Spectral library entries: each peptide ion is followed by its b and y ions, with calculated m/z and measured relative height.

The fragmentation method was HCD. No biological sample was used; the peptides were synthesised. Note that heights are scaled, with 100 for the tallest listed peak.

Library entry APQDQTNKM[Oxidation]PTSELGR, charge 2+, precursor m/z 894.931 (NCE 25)
175.119 | 9% <y1>
412.183 | 11% <b4>
689.343 | 57% <y12^2>
746.857 | 17% <y13^2>
759.400 | 100% <y7>
810.886 | 56% <y14^2>
859.412 | 52% <y15^2>
883.427 | 32% <b8>
906.435 | 57% <y8>
1030.462 | 46% <b9>
1148.573 | 11% <y10>
1249.620 | 15% <y11>

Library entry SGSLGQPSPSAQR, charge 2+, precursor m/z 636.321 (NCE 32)
145.061 | 1% <b2>
175.119 | 3% <y1>
232.093 | 12% <b3>
303.178 | 2% <y2>
323.169 | 1% <y6^2>
345.177 | 4% <b4>
371.696 | 2% <y7^2>
374.215 | 2% <y3>
402.198 | 3% <b5>
435.725 | 1% <y8^2>
461.247 | 1% <y4>
520.778 | 1% <y10^2>
530.257 | 4% <b6>
558.299 | 10% <y5>
564.294 | 1% <y11^2>
627.310 | 1% <b7>
645.331 | 4% <y6>
714.342 | 1% <b8>
742.384 | 100% <y7>
870.443 | 5% <y8>
927.464 | 18% <y9>
1040.548 | 1% <y10>
1127.580 | 1% <y11>

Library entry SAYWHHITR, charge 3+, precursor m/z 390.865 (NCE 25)
159.076 | 20% <b2>
175.119 | 4% <y1>
195.129 | 1% <y3^2>
263.658 | 10% <y4^2>
276.167 | 6% <y2>
332.188 | 57% <y5^2>
389.251 | 13% <y3>
391.672 | 1% <b6^2>
425.228 | 43% <y6^2>
498.738 | 1% <b8^2>
506.759 | 100% <y7^2>
526.310 | 43% <y4>
542.278 | 29% <y8^2>
663.369 | 30% <y5>
849.448 | 3% <y6>

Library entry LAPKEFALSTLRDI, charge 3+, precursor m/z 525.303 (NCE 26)
132.102 | 2% <y1>
185.128 | 45% <b2>
247.129 | 1% <y2>
258.661 | 1% <y4^2>
282.181 | 1% <b3>
309.184 | 8% <y5^2>
343.697 | 16% <b6^2>
352.701 | 15% <y6^2>
379.216 | 11% <b7^2>
403.230 | 11% <y3>
409.243 | 5% <y7^2>
435.758 | 7% <b8^2>
479.274 | 4% <b9^2>
516.314 | 32% <y4>
539.319 | 1% <b5>
617.362 | 40% <y5>
646.864 | 4% <y11^2>
664.390 | 2% <b12^2>
686.387 | 45% <b6>
695.390 | 100% <y12^2>
704.394 | 87% <y6>
721.904 | 4% <b13^2>
730.909 | 8% <y13^2>
757.424 | 54% <b7>
817.478 | 11% <y7>
870.508 | 10% <b8>
888.515 | 2% <y8>
957.540 | 2% <b9>
1035.583 | 2% <y9>
1058.588 | 1% <b10>
1164.626 | 3% <y10>

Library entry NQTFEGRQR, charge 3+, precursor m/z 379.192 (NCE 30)
175.119 | 65% <y1>
258.654 | 74% <y4^2>
303.178 | 12% <y2>
323.175 | 37% <y5^2>
396.709 | 68% <y6^2>
447.233 | 100% <y7^2>
511.262 | 21% <y8^2>

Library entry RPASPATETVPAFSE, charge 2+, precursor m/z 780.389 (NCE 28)
148.060 | 4% <y1>
235.092 | 13% <y2>
254.161 | 1% <b2>
325.198 | 1% <b3>
341.188 | 1% <b7^2>
382.161 | 12% <y3>
405.709 | 1% <b8^2>
412.230 | 2% <b4>
453.198 | 2% <y4>
456.233 | 6% <b9^2>
505.767 | 6% <b10^2>
550.251 | 81% <y5>
554.293 | 4% <b11^2>
580.320 | 2% <b6>
589.812 | 2% <b12^2>
649.319 | 3% <y6>
663.346 | 3% <b13^2>
681.368 | 2% <b7>
706.862 | 2% <b14^2>
750.367 | 1% <y7>
810.410 | 4% <b8>
911.458 | 8% <b9>
1010.527 | 100% <b10>
1178.616 | 13% <b12>
1325.685 | 8% <b13>
1412.717 | 1% <b14>

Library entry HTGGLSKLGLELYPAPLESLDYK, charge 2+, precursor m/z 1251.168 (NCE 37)
147.113 | 56% <y1>
239.114 | 59% <b2>
310.176 | 100% <y2>
353.157 | 23% <b4>
425.203 | 38% <y3>
466.241 | 25% <b5>
553.273 | 32% <b6>
625.319 | 46% <y5>
681.368 | 35% <b7>
754.362 | 26% <y6>
867.446 | 21% <y7>
964.499 | 87% <y8>
1093.600 | 33% <b11>
1132.589 | 82% <y10>
1369.747 | 30% <b13>

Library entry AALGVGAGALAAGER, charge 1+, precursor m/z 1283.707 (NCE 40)
143.081 | 9% <b2>
175.119 | 100% <y1>
256.166 | 19% <b3>
304.162 | 8% <y2>
313.187 | 78% <b4>
361.183 | 19% <y3>
412.255 | 15% <b5>
432.220 | 23% <y4>
469.277 | 15% <b6>
503.257 | 21% <y5>
540.314 | 13% <b7>
597.336 | 25% <b8>
616.341 | 12% <y6>
668.373 | 24% <b9>
687.378 | 11% <y7>
744.400 | 10% <y8>
781.457 | 7% <b10>
815.437 | 9% <y9>
852.494 | 3% <b11>
872.458 | 10% <y10>
971.527 | 4% <y11>
1028.548 | 8% <y12>
1141.632 | 5% <y13>

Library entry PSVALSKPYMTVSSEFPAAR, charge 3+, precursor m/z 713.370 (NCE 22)
175.119 | 5% <y1>
185.092 | 21% <b2>
207.627 | 2% <y4^2>
281.161 | 3% <y5^2>
284.160 | 20% <b3>
317.193 | 2% <y3>
345.682 | 2% <y6^2>
355.198 | 27% <b4>
389.198 | 3% <y7^2>
414.246 | 56% <y4>
432.714 | 9% <y8^2>
468.282 | 29% <b5>
482.248 | 6% <y9^2>
532.772 | 4% <y10^2>
537.786 | 3% <b10^2>
555.314 | 28% <b6>
561.314 | 56% <y5>
588.310 | 22% <b11^2>
637.844 | 33% <b12^2>
681.360 | 30% <b13^2>
683.409 | 9% <b7>
690.357 | 34% <y6>
724.876 | 6% <b14^2>
728.350 | 11% <y13^2>
777.389 | 48% <y7>
789.398 | 23% <b15^2>
792.398 | 6% <y14^2>
835.914 | 22% <y15^2>
862.932 | 14% <b16^2>
864.421 | 100% <y8>
892.456 | 20% <y16^2>
927.975 | 33% <y17^2>
943.525 | 2% <b9>
963.489 | 16% <y9>
977.509 | 19% <y18^2>
1021.025 | 11% <y19^2>
1064.537 | 8% <y10>
1074.565 | 8% <b10>
1175.613 | 9% <b11>
1274.681 | 5% <b12>
1455.694 | 3% <y13>

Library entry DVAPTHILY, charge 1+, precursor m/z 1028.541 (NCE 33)
182.081 | 1% <y1>
215.103 | 18% <b2>
286.140 | 19% <b3>
295.165 | 1% <y2>
383.193 | 5% <b4>
408.249 | 1% <y3>
484.240 | 8% <b5>
545.308 | 16% <y4>
621.299 | 100% <b6>
646.356 | 2% <y5>
734.383 | 58% <b7>
743.409 | 16% <y6>
814.446 | 6% <y7>
847.467 | 16% <b8>
913.514 | 2% <y8>

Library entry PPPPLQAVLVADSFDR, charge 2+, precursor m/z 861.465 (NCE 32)
175.119 | 16% <y1>
195.113 | 11% <b2>
524.246 | 18% <y4>
710.310 | 6% <y6>
715.886 | 5% <y13^2>
764.412 | 100% <y14^2>
809.379 | 7% <y7>
812.938 | 39% <y15^2>
922.463 | 10% <y8>
1021.531 | 8% <y9>
1092.568 | 11% <y10>
1220.627 | 7% <y11>
1430.764 | 16% <y13>
1527.817 | 26% <y14>

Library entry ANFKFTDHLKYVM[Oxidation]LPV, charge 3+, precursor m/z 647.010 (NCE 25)
118.086 | 1% <y1>
186.087 | 3% <b2>
215.139 | 100% <y2>
328.223 | 7% <y3>
333.156 | 2% <b3>
461.251 | 1% <b4>
475.258 | 1% <y4>
481.230 | 2% <b8^2>
537.772 | 1% <b9^2>
558.318 | 1% <y9^2>
601.819 | 1% <b10^2>
608.319 | 12% <b5>
666.355 | 1% <y11^2>
683.351 | 1% <b11^2>
709.367 | 1% <b6>
732.885 | 3% <b12^2>
737.390 | 1% <y6>
739.889 | 1% <y12^2>
803.937 | 1% <y13^2>
806.403 | 17% <b13^2>
824.394 | 2% <b7>
862.945 | 70% <b14^2>
865.485 | 1% <y7>
877.471 | 1% <y14^2>
961.453 | 1% <b8>
978.569 | 1% <y8>
1074.537 | 2% <b9>
1202.632 | 1% <b10>
1365.695 | 1% <b11>
1464.763 | 1% <b12>

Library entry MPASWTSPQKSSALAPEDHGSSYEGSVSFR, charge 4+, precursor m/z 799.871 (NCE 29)
175.119 | 6% <y1>
229.101 | 18% <b2>
300.138 | 39% <b3>
322.187 | 3% <y2>
387.170 | 12% <b4>
409.219 | 8% <y3>
438.202 | 1% <y12^3>
508.288 | 4% <y4>
516.243 | 1% <y9^2>
551.909 | 1% <y15^3>
573.249 | 6% <b5>
595.320 | 3% <y5>
601.287 | 7% <b11^2>
613.283 | 1% <y17^3>
644.803 | 2% <b12^2>
652.341 | 20% <y6>
656.799 | 23% <y12^2>
674.297 | 5% <b6>
674.651 | 2% <b19^3>
680.322 | 6% <b13^2>
693.658 | 3% <b20^3>
714.313 | 15% <y13^2>
722.669 | 2% <b21^3>
736.864 | 4% <b14^2>
737.682 | 12% <y21^3>
761.329 | 12% <b7>
772.382 | 7% <b15^2>
781.384 | 16% <y7>
812.719 | 22% <y23^3>
827.361 | 100% <y15^2>
841.730 | 16% <y24^3>
862.879 | 40% <y16^2>
875.412 | 22% <y25^3>
885.430 | 2% <b17^2>
919.421 | 28% <y17^2>
937.439 | 17% <y26^3>
942.943 | 2% <b18^2>
944.447 | 8% <y8>
954.940 | 16% <y18^2>
966.449 | 36% <y27^3>
986.440 | 11% <b9>
990.128 | 39% <y28^3>
998.456 | 18% <y19^2>
1022.479 | 48% <y29^3>
1031.479 | 9% <y9>
1041.972 | 30% <y20^2>
1106.019 | 9% <y21^2>
1114.535 | 2% <b10>
1118.511 | 10% <y10>
1175.533 | 19% <y11>
1218.575 | 8% <y23^2>
1262.091 | 2% <y24^2>
1312.592 | 7% <y12>
1312.615 | 7% <y25^2>
1427.619 | 2% <y13>
1653.714 | 6% <y15>

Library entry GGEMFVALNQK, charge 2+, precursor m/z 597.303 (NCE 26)
115.050 | 22% <b2>
147.113 | 11% <y1>
244.093 | 84% <b3>
275.171 | 9% <y2>
375.133 | 27% <b4>
389.214 | 48% <y3>
410.240 | 3% <y7^2>
475.760 | 8% <y8^2>
502.298 | 36% <y4>
522.202 | 23% <b5>
540.281 | 5% <y9^2>
568.792 | 1% <y10^2>
573.336 | 100% <y5>
621.270 | 12% <b6>
672.404 | 96% <y6>
692.307 | 7% <b7>
805.391 | 5% <b8>
819.472 | 76% <y7>
950.513 | 20% <y8>
1079.555 | 1% <y9>